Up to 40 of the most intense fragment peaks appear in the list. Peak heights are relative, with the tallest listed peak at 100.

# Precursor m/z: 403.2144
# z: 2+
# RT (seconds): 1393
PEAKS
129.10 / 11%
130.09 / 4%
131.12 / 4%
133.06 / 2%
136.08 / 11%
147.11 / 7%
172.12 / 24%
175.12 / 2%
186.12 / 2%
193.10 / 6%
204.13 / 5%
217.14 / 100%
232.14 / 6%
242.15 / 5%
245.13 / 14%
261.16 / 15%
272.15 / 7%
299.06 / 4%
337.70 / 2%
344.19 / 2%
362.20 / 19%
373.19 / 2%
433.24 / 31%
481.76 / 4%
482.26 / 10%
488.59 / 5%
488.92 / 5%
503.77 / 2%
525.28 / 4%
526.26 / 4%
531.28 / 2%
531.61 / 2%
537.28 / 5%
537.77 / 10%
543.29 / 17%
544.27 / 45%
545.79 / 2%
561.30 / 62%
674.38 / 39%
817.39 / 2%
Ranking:
1) MLQATGGK (99%)
PTMs: none | Explained intensity: 77% | Backbone bonds with an ion: 7 of 7 | Protein's organism: Homo sapiens | Measured neutral mass: 804.414 Da
Marked peaks:
147.11,y1
204.13,y2
261.16,y3
362.20,y4
433.24,y5
561.30,y6
674.38,y7
337.70,y7(2+)
245.13,b2
373.19,b3
129.10,y1-H2O
130.09,y1-NH3
186.12,y2-H2O
344.19,y4-H2O
543.29,y6-H2O
544.27,y6-NH3
272.15,y6-H2O(2+)
217.14,a2
242.15,internal-LQ

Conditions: Derived from Homo sapiens. The peptides result from digestion with trypsin. The fragmentation method was HCD.